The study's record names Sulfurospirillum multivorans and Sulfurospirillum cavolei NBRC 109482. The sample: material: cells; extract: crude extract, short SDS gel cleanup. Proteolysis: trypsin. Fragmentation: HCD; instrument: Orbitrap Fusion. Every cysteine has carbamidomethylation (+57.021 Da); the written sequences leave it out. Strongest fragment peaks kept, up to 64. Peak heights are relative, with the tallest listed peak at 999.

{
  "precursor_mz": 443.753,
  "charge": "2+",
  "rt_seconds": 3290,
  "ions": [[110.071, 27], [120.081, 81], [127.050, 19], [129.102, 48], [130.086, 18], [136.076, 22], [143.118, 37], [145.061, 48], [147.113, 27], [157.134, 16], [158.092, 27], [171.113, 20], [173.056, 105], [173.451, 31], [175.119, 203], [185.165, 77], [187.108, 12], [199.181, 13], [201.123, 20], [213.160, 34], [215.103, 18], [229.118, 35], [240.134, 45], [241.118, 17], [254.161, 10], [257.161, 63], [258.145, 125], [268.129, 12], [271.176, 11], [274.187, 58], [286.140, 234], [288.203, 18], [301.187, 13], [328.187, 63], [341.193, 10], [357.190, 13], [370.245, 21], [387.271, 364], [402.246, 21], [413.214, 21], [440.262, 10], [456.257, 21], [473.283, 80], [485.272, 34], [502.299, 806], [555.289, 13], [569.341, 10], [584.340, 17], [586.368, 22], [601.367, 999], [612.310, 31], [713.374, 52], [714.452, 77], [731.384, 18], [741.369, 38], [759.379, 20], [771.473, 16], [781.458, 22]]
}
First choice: DGLVDLVR, probability 0.99
Chemical formula: C38H67N11O13 | Intensity explained: 81% | Cleavages seen: 7 of 7 | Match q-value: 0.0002 | Protein match: Dynamin-like domain-containing protein (SMUL_0553, A0AA86DXA7) | Protein positions: 611-618 | Species: Sulfurospirillum multivorans
Matched peaks: int(GL-CO) (143.118), a2 (145.061), y1-NH3 (158.092), int(GL) (171.113), b2 (173.056), y1 (175.119), int(LV-CO) (185.165), int(VD-CO) (187.108), int(DL-CO) (201.123), int(LV) (213.160), int(VD) (215.103), int(DL) (229.118), y2-NH3 (257.161), a3 (258.145), b3-H2O (268.129), y2 (274.187), b3 (286.140), y5(2+) (301.187), int(LVD) (328.187), y3-NH3 (370.245), y3 (387.271), y4-NH3 (485.272), y4 (502.299), y5-NH3 (584.340), y5 (601.367), y6 (714.452), y7 (771.473)